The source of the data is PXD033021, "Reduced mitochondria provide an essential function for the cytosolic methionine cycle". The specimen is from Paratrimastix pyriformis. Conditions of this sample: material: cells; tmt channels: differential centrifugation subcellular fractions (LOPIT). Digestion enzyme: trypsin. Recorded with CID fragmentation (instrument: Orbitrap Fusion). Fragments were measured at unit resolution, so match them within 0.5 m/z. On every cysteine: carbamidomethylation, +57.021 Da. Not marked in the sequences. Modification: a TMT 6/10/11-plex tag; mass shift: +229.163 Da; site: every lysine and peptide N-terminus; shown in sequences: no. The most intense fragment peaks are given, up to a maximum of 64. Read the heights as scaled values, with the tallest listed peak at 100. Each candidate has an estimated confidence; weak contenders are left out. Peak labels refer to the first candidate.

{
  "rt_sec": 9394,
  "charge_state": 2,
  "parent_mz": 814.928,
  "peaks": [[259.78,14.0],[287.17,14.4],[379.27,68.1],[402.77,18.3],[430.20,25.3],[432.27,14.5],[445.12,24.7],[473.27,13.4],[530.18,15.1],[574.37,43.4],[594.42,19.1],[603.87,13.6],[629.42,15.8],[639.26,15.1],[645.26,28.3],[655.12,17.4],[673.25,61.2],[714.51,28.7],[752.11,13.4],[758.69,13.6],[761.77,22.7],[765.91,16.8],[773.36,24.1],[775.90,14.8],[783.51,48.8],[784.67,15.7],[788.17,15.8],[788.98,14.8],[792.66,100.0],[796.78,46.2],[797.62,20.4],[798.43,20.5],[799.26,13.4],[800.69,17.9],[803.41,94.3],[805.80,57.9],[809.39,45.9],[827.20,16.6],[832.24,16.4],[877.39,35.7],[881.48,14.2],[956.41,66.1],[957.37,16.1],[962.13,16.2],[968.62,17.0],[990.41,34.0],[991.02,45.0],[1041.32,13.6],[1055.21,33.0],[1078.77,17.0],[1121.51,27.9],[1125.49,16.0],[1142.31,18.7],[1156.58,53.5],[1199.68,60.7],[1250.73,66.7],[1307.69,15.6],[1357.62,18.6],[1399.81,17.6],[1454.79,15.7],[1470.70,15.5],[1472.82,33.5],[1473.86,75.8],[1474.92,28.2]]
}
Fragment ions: y3 at 379.27, y5 at 639.26, y6 at 752.11, y7 at 809.39, y8 at 956.41, y9 at 1055.21, y10 at 1156.58, b1 at 287.17, b2 at 473.27, b3 at 574.37, b4 at 673.25, b6 at 877.39, b7 at 990.41, b8 at 1121.51, b9 at 1250.73, b10 at 1307.69, b11 at 1454.79, a2 at 445.12, a4 at 645.26, precursor-H2O 2+ at 805.80, y8 13C at 957.37
Proposed sequence: GWTVFGIMEGFR, probability 0.99
PTMs: only the fixed ones
Molecular formula: C74[13C]4H114N17[15N]O18S
Bond coverage: 11 of 11
From protein: Pyrophosphate--fructose 6-phosphate 1-phosphotransferase (PAPYR_9092, A0ABQ8UDD2)
Protein positions: 53-64
Measured neutral mass: 1627.841 Da
Order taken from the database: none